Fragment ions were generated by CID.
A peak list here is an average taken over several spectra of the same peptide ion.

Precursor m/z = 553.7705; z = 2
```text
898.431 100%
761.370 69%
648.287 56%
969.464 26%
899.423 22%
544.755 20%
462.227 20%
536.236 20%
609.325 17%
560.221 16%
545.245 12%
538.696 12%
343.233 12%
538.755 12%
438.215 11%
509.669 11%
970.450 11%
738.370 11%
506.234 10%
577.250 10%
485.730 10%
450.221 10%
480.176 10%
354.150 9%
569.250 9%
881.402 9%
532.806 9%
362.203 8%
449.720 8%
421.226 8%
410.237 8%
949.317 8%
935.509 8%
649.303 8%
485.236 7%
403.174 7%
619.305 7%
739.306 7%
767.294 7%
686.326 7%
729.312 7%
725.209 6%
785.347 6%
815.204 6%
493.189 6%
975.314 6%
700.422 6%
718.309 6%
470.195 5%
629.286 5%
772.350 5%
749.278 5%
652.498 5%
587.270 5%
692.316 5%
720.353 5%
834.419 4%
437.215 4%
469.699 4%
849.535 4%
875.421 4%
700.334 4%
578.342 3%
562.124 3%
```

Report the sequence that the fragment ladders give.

The precursor m/z of 553.7705 at charge 2+ translates to a neutral mass of 1105.526 Da.

Starting from water plus a proton (19.018), the y series reads from the C-terminus:
y(n) 462.227: +443.209 = a gap that this step does not resolve
y(n) 577.250: +115.023 = D
y(n) 648.287: +71.037 = A
y(n) 761.370: +113.083 = L/I
y(n) 898.431: +137.061 = H
y(n) 969.464: +71.033 = A
Beyond the last y ion, up to the whole peptide (MH+): 137.07 = H

Combined: HAHLAD<gap 443.209>. These steps give only the mass of each gap. Leu and Ile weigh the same, so both are written L.

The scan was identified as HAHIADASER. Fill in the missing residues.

Gap 443.209 -> ASER (443.213)
Calculated mass 1105.526 Da; observed 1105.526 Da.

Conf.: very strong
Matched peaks:
internal-HIAD: 437.215
y8^2+: 449.720
y8^2+ iso1: 450.221
y4: 462.227
y9^2+: 485.236
prec-18^2+: 544.755
prec-17^2+: 545.245
y5-17: 560.221
y5: 577.250
y6: 648.287
y7: 761.370
y8-17: 881.402
y8: 898.431
y8 iso1: 899.423
y9: 969.464